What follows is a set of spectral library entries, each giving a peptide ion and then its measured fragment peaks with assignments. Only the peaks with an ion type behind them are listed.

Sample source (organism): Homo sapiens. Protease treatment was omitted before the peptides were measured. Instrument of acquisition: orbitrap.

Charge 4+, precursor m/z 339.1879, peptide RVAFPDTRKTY
72.081	999	V immonium
74.061	110	T immonium
84.082	218	K-17 immonium
88.040	38	D immonium
112.088	64	R-17 immonium
120.081	641	F immonium
136.076	85	Y immonium
182.081	78	y(1)
256.177	78	b(2)
299.220	118	a(3)
327.214	288	b(3)
394.202	84	b(7)^2
440.727	105	y(7)^2
668.372	83	y(5)
783.395	93	y(6)
Reliability: 99%

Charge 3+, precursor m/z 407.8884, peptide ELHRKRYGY
86.095	208	L/I immonium
102.056	41	a(1)
110.072	102	H immonium
112.088	17	R-17 immonium
136.076	240	Y immonium
182.082	59	y(1)
215.139	90	a(2)
239.104	15	y(2)
362.183	27	b(3)-18
511.787	59	b(8)-18^2
686.361	48	y(5)
825.436	50	y(6)-17
842.464	215	y(6)
962.497	110	y(7)-17
979.524	748	y(7)
1023.551	136	b(8)-17
1040.577	999	b(8)
1075.576	22	y(8)-17
1092.610	258	y(8)
Reliability: 99%